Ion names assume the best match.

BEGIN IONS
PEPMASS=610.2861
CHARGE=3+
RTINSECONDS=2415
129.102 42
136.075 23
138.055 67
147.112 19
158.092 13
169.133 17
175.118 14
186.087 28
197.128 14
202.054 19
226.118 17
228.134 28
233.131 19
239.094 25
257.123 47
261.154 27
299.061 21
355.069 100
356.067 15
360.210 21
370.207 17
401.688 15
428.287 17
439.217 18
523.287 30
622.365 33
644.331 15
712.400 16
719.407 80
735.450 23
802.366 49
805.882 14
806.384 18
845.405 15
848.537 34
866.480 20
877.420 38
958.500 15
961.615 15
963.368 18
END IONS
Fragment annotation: 129.102 = y1-H2O, 136.075 = immonium Y, 147.112 = y1, 261.154 = y2, 360.210 = y6^2, 523.287 = y4, 622.365 = y5, 719.407 = y6, 805.882 = y13^2, 806.384 = y13^2+i, 866.480 = y7, 963.368 = b8
What it could be:
1) AM(+15.99)DEENKEFPVYVNK - 99%
Mods: oxidation on M2
Formula: C80H121N19O28S
Theoretical neutral mass: 1827.8349 Da
Backbone bonds with an ion: 7 of 14
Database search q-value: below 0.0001
Source protein: Fatty acid synthase (A0A7M7H896)
Residues: 1090-1104
Precursor neutral mass: 1827.836 Da
Residues the ladder does not order: A1-M2, D3-E8, Y12-V13

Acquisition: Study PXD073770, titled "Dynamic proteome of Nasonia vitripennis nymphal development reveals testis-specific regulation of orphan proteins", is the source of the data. Sample organism: Nasonia vitripennis. Enzyme used for proteolysis: trypsin. Spectra from Q Exactive HF.